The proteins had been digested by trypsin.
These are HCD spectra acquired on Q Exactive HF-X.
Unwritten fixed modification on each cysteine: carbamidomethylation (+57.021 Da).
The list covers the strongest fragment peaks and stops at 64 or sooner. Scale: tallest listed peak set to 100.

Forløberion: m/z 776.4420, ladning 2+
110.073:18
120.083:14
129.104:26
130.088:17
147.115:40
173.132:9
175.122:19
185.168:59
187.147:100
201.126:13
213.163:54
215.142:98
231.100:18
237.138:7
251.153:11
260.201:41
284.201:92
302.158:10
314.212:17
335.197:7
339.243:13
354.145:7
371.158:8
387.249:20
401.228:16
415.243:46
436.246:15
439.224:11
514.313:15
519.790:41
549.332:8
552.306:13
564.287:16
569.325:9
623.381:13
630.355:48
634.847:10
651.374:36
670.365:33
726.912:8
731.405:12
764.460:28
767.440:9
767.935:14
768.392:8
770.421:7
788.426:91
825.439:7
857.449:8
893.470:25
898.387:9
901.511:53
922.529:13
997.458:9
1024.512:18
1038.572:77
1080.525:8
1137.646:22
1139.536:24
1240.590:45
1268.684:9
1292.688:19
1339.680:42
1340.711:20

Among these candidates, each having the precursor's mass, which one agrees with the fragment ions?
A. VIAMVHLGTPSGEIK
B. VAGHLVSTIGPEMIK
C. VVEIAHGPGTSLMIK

VIAMVHLGTPSGEIK, choice A. b and y ions matched: 21 for A, 3 for B and 3 for C.

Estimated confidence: 99%
What each peak is: [(110.07, "imm H"), (129.10, "y1-18"), (130.09, "y1-17"), (147.12, "y1"), (185.17, "a2"), (213.16, "b2"), (237.14, "int(VH)"), (251.15, "int(HL)"), (260.20, "y2"), (284.20, "b3"), (302.16, "int(AMV)"), (387.25, "a4"), (415.24, "b4"), (514.31, "b5"), (519.79, "y10^2"), (569.33, "y11^2"), (623.38, "a6"), (630.36, "y6"), (634.85, "y12^2"), (651.37, "b6"), (670.37, "y13^2"), (726.91, "y14^2"), (731.41, "y7"), (764.46, "b7"), (767.44, "parent-18^2"), (767.94, "parent-17^2"), (770.42, "y8-18"), (788.43, "y8"), (901.51, "y9"), (922.53, "b9"), (1038.57, "y10"), (1137.65, "y11"), (1268.68, "y12"), (1292.69, "b13")]
Likely co-fragmented peptide: TIVTDMDGTALTSTK (2+, m/z 777.40): b2 215.14, b3 314.21, y3 335.20, y4 436.25, y5 549.33, y9 893.47, y10 1024.51, y11 1139.54, y12 1240.59